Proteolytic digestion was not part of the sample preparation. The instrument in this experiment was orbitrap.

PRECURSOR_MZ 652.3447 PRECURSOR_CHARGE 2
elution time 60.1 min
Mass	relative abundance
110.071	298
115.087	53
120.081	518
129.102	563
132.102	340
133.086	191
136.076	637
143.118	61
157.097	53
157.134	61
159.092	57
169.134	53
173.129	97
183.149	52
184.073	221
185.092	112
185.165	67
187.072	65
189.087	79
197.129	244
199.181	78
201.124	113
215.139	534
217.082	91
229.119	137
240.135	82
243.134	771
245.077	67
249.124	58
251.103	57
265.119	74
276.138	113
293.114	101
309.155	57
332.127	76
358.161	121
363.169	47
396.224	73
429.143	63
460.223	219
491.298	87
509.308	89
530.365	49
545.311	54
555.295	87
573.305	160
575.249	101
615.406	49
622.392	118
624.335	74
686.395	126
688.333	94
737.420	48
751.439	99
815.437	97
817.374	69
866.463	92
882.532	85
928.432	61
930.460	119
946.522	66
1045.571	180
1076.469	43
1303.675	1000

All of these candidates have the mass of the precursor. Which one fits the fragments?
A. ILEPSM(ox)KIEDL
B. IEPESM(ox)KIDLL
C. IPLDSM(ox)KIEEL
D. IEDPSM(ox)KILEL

Chosen: D (IEDPSM(ox)KILEL). Matched ions (b and y): 2 for A, 2 for B, 1 for C and 7 for D.

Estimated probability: 99%
Fragment assignments: 132.10 -> y(1) | 615.41 -> y(5) | 946.52 -> y(8) | 243.13 -> b(2) | 358.16 -> b(3) | 817.37 -> b(7) | 930.46 -> b(8) | 882.53 -> y(8)-CH4SO | 866.46 -> b(8)-CH4SO | 215.14 -> a(2) | 1303.68 -> prec | 332.13 -> internal PSM(ox) | 363.17 -> internal SM(ox)K | 460.22 -> internal PSM(ox)K | 573.31 -> internal PSM(ox)KI | 686.40 -> internal PSM(ox)KIL